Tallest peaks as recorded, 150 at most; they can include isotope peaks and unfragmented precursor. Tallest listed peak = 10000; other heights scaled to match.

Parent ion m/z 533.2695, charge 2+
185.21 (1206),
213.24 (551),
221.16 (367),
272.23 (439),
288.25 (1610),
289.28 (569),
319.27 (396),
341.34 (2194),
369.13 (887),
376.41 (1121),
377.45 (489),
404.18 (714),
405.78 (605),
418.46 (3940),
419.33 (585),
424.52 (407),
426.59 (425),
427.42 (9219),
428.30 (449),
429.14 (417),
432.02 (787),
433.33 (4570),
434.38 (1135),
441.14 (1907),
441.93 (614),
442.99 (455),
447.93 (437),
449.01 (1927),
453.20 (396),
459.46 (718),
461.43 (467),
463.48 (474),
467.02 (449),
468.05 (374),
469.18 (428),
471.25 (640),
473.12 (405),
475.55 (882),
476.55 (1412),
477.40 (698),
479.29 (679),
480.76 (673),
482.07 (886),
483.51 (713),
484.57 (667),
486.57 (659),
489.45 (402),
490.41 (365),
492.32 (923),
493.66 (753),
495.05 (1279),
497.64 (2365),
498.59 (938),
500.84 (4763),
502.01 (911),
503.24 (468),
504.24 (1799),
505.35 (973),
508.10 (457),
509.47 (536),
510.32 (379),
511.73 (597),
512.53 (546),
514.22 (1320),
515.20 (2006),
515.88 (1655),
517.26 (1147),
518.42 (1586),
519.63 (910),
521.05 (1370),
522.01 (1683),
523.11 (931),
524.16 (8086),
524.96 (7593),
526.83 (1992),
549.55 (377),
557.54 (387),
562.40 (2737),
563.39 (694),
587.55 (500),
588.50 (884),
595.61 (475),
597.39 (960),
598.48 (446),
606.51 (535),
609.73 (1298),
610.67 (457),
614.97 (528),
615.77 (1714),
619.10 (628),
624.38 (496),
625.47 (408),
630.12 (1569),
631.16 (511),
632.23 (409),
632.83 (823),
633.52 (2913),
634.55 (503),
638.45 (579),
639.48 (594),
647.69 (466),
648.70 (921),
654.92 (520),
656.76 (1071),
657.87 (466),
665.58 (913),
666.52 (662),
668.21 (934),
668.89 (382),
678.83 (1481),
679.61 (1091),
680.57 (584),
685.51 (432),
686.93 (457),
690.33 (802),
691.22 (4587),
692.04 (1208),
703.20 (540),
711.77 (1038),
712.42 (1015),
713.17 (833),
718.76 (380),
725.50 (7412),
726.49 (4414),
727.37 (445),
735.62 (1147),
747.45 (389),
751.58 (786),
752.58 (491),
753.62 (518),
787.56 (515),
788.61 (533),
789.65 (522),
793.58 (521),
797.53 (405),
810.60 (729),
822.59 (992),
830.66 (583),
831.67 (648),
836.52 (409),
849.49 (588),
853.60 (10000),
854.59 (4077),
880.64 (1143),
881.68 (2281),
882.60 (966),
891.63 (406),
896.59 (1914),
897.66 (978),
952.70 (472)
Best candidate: LVQYEGGGSR 0.99
Elemental formula: C45H72N14O16
Calculated mass: 1064.5251 Da
Bonds covered: 7 of 9
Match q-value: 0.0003
Neutral mass: 1064.524 Da
Stretches of unproven order: L1-V2, G8-S9
Ions assigned:
185.21 → a2
213.24 → b2
319.27 → y3
341.34 → b3
376.41 → y4
427.42 → y8^2
433.33 → y5
434.38 → y5 isotope
504.24 → b4
524.16 → precursor-H2O^2
562.40 → y6
563.39 → y6 isotope
633.52 → b5
634.55 → b5 isotope
690.33 → b6
725.50 → y7
726.49 → y7 isotope
747.45 → b7
853.60 → y8
854.59 → y8 isotope
891.63 → b9

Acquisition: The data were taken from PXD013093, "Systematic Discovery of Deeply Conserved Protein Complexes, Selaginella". Taxon: Selaginella moellendorffii. Sample details: run type: fraction series; material: green tissue; extract: native protein extract, size exclusion chromatography; fraction: SEC fraction 06. Proteins were digested with trypsin. Instrument | Orbitrap Fusion Lumos. Fragment tolerance: 0.5 m/z.